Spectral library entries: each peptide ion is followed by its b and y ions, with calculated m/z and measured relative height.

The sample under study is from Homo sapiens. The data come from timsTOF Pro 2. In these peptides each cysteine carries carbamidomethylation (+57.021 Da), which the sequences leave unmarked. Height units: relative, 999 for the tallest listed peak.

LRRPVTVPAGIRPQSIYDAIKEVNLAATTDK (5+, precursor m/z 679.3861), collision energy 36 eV
262.140 648 y(2)
362.235 583 b(6)(2+)
363.187 618 y(3)
464.235 554 y(4)
535.272 648 y(5)
595.325 500 y(11)(2+)
606.309 915 y(6)
651.867 410 y(12)(2+)
687.385 742 y(13)(2+)
707.444 504 b(13)(2+)
719.393 386 y(7)
822.531 485 b(7)
833.436 999 y(8)
932.505 895 y(9)
1046.095 509 b(19)(2+)
1061.547 687 y(10)
1102.637 539 b(20)(2+)
1189.642 228 y(11)

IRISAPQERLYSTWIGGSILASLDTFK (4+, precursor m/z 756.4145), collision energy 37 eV
395.229 559 y(3)
447.750 497 y(8)(2+)
504.292 533 y(9)(2+)
510.256 440 y(4)
526.304 451 b(9)(2+)
541.346 133 b(5)
576.319 912 y(11)(2+)
582.846 610 b(10)(2+)
623.340 446 y(5)
664.378 374 b(11)(2+)
707.894 456 b(12)(2+)
710.372 522 y(6)
758.418 912 b(13)(2+)
781.409 722 y(7)
851.457 528 b(14)(2+)
894.493 707 y(8)
895.500 425 b(8)
907.999 415 b(15)(2+)
936.510 374 b(16)(2+)
965.021 364 b(17)(2+)
1007.577 174 y(9)
1008.537 999 b(18)(2+)
1051.601 553 b(9)
1064.575 430 y(19)(2+)
1065.079 400 b(19)(2+)
1094.609 353 y(10)
1151.631 487 y(11)
1208.652 502 y(12)
1321.736 307 y(13)

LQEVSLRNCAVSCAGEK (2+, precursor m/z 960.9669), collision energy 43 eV
333.177 773 y(3)
371.193 999 b(3)
404.214 735 y(4)
651.277 584 y(6)
826.478 603 b(7)

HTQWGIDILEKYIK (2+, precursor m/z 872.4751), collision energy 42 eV
551.355 953 y(4)
553.252 861 b(4)
610.273 321 b(5)
723.357 697 b(6)
838.384 990 b(7)
906.566 101 y(7)
951.468 706 b(8)
1021.593 999 y(8)
1064.552 852 b(9)
1191.698 513 y(10)
1193.595 623 b(10)
1377.778 358 y(11)
1505.836 541 y(12)

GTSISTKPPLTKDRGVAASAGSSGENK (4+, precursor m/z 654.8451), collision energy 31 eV
246.108 999 b(3)
261.156 414 y(2)
359.193 526 b(4)
386.714 751 b(8)(2+)
435.240 899 b(9)(2+)
446.225 443 b(5)
447.220 692 y(4)
454.209 680 y(10)(2+)
534.252 526 y(5)
621.284 331 y(6)
675.367 721 b(7)
678.305 585 y(7)
703.337 786 y(15)(2+)
749.342 591 y(8)
836.374 343 y(9)
874.450 633 y(18)(2+)
890.999 692 b(18)(2+)
922.977 674 y(19)(2+)
934.515 414 b(19)(2+)
971.503 627 y(20)(2+)
978.449 337 y(11)
982.557 367 b(10)
998.545 698 b(21)(2+)

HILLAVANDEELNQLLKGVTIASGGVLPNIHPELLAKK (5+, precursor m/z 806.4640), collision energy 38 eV
275.208 53 y(2)
346.245 111 y(3)
364.234 199 b(3)
459.329 293 y(4)
468.287 362 y(8)(2+)
474.269 343 b(9)(2+)
477.318 69 b(4)
548.355 252 b(5)
572.413 307 y(5)
581.851 343 y(10)(2+)
603.312 227 b(11)(2+)
630.377 650 y(11)(2+)
647.424 747 b(6)
686.919 927 y(12)(2+)
716.875 451 b(13)(2+)
718.461 138 b(7)
736.453 357 y(13)(2+)
764.964 534 y(14)(2+)
780.904 257 b(14)(2+)
793.475 764 y(15)(2+)
798.508 321 y(7)
832.504 160 b(8)
836.991 999 y(16)(2+)
837.446 304 b(15)(2+)
872.509 744 y(17)(2+)
893.989 255 b(16)(2+)
929.051 180 y(18)(2+)
935.567 133 y(8)
947.531 127 b(9)
979.575 232 y(19)(2+)
986.547 169 b(18)(2+)
1036.081 282 b(19)(2+)
1048.651 177 y(9)
1057.620 28 y(21)(2+)
1076.573 149 b(10)
1086.605 351 b(20)(2+)
1205.616 194 b(11)
1259.747 260 y(11)
1279.203 296 b(25)(2+)
1318.700 125 b(12)
1372.831 138 y(12)
1432.743 235 b(13)
1673.886 61 b(15)

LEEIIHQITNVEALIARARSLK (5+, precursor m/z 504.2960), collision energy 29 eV
549.859 991 y(10)(2+)
614.380 727 y(11)(2+)
663.914 711 y(12)(2+)
735.404 519 b(6)
771.460 999 y(14)(2+)
863.462 488 b(7)
892.031 751 y(16)(2+)
1077.594 512 b(9)
1191.637 296 b(10)

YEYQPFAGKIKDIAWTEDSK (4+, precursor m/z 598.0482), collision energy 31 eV
234.145 118 y(2)
293.113 346 b(2)
579.262 357 y(5)
599.301 304 b(10)(2+)
681.288 338 b(5)
745.896 353 y(13)(2+)
765.341 125 y(6)
781.415 494 y(14)(2+)
836.378 201 y(7)
854.949 338 y(15)(2+)
903.475 999 y(16)(2+)
949.463 308 y(8)
967.505 342 y(17)(2+)
1064.490 125 y(9)
1192.584 570 y(10)
1433.763 239 y(12)

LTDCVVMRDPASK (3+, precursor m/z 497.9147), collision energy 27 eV
234.145 106 y(2)
305.182 36 y(3)
330.166 17 b(3)
337.185 41 y(6)(2+)
402.235 494 y(4)
402.705 37 y(7)(2+)
452.239 38 y(8)(2+)
488.241 38 b(8)(2+)
490.197 31 b(4)
501.774 90 y(9)(2+)
517.262 60 y(5)
545.755 41 b(9)(2+)
581.789 70 y(10)(2+)
589.265 8 b(5)
629.800 29 b(11)(2+)
639.302 589 y(11)(2+)
673.316 42 b(12)(2+)
673.363 108 y(6)
688.333 17 b(6)
689.826 999 y(12)(2+)
804.403 105 y(7)
819.374 20 b(7)
903.472 180 y(8)
975.475 20 b(8)
1002.540 114 y(9)
1090.502 11 b(9)
1162.571 13 y(10)
1187.555 29 b(10)
1277.598 22 y(11)

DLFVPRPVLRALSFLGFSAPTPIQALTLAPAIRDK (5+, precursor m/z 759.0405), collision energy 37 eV
385.730 464 y(7)(2+)
418.241 262 y(3)
531.325 439 y(4)
549.338 295 y(10)(2+)
584.856 359 y(11)(2+)
602.362 291 y(5)
648.885 589 y(12)(2+)
699.415 446 y(6)
705.427 402 y(13)(2+)
732.938 158 b(13)(2+)
753.954 262 y(14)(2+)
770.452 410 y(7)
804.478 374 y(15)(2+)
806.472 449 b(14)(2+)
853.004 571 y(16)(2+)
863.014 546 b(15)(2+)
883.536 327 y(8)
888.523 406 y(17)(2+)
891.525 999 b(16)(2+)
932.039 424 y(18)(2+)
965.059 190 b(17)(2+)
984.584 291 y(9)
1005.573 431 y(19)(2+)
1008.575 327 b(18)(2+)
1034.083 536 y(20)(2+)
1044.094 305 b(19)(2+)
1097.668 90 y(10)
1168.705 219 y(11)
1248.212 334 b(23)(2+)
1296.763 119 y(12)
1506.900 198 y(14)

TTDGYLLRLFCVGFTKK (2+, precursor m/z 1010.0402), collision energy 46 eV
651.298 999 b(6)
679.414 601 y(6)
839.444 645 y(7)
986.513 654 y(8)
1439.735 504 b(12)

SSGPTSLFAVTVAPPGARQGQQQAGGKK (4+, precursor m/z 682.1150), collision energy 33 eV
332.229 183 y(3)
430.193 250 b(5)
517.225 202 b(6)
593.326 235 y(11)(2+)
630.309 183 b(7)
657.355 279 y(13)(2+)
705.882 415 y(14)(2+)
716.405 125 y(7)
754.408 999 y(15)(2+)
777.378 190 b(8)
789.927 752 y(16)(2+)
839.461 327 y(17)(2+)
844.464 490 y(8)
848.415 197 b(9)
889.985 360 y(18)(2+)
901.485 115 y(9)
939.519 276 y(19)(2+)
947.483 151 b(10)
975.037 197 y(20)(2+)
1029.544 190 y(10)
1048.531 159 b(11)
1048.572 672 y(21)(2+)
1147.599 120 b(12)
1148.630 180 y(23)(2+)
1218.636 55 b(13)
1412.742 219 b(15)

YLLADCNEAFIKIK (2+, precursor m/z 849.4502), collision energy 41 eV
277.155 999 b(2)
388.292 614 y(3)
390.239 464 b(3)
461.276 543 b(4)
648.444 787 y(5)
1050.456 496 b(9)
1122.598 621 y(9)
1308.662 582 y(11)
1421.746 739 y(12)